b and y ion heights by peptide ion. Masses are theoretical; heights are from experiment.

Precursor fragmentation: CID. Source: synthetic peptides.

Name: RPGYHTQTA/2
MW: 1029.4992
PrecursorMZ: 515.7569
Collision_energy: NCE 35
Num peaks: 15
191.103 7 y_2
254.161 9 b_2
306.156 4 b_5++
319.161 6 y_3
356.680 7 b_6++
420.709 100 b_7++
437.706 8 y_8++
471.233 86 b_8++
474.246 18 b_4
557.268 7 y_5
611.305 34 b_5
712.353 21 b_6
777.353 7 y_7
840.411 16 b_7
874.405 3 y_8

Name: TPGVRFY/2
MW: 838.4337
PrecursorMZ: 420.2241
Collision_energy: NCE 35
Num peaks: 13
182.081 3 y_1
199.108 9 b_2
256.129 2 b_3
321.174 2 y_5++
329.150 4 y_2
355.198 3 b_4
369.700 100 y_6++
485.251 8 y_3
511.299 2 b_5
584.319 3 y_4
641.341 37 y_5
658.367 3 b_6
738.393 4 y_6

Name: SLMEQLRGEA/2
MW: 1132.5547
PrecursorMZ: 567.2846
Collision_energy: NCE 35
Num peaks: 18
201.123 9 b_2
276.119 5 y_3
332.164 4 b_3
429.729 4 b_7++
432.220 19 y_4
458.239 8 b_8++
461.206 6 b_4
467.227 36 y_8++
522.761 100 b_9++
523.769 3 y_9++
545.304 16 y_5
589.265 6 b_5
673.363 11 y_6
702.349 10 b_6
802.405 19 y_7
858.450 23 b_7
915.472 3 b_8
933.446 20 y_8

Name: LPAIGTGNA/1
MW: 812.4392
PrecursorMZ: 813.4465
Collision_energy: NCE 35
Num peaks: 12
261.119 1 y_3
282.181 25 b_3
362.167 5 y_4
395.265 32 b_4
419.188 28 y_5
452.287 23 b_5
532.273 100 y_6
553.334 28 b_6
603.310 25 y_7
610.356 26 b_7
700.362 53 y_8
724.399 71 b_8

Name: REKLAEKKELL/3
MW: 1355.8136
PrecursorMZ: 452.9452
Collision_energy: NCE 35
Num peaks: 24
132.102 4 y_1
245.186 4 y_2
264.169 6 b_4++
286.151 21 b_2
299.687 4 b_5++
315.713 3 y_5++
364.208 4 b_6++
374.229 1 y_3
414.246 14 b_3
415.753 35 y_7++
428.256 11 b_7++
472.295 6 y_8++
492.303 11 b_8++
502.324 6 y_4
527.330 7 b_4
536.342 4 y_9++
556.825 31 b_9++
598.367 4 b_5
613.367 100 b_10++
630.419 11 y_5
727.410 8 b_6
759.461 6 y_6
830.498 3 y_7
855.505 1 b_7

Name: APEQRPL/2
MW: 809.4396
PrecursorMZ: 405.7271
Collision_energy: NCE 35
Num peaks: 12
169.097 6 b_2
229.155 6 y_2
298.140 3 b_3
321.682 3 y_5++
340.180 2 b_6++
370.208 100 y_6++
385.256 8 y_3
426.198 1 b_4
513.314 9 y_4
582.299 5 b_5
642.357 20 y_5
739.410 2 y_6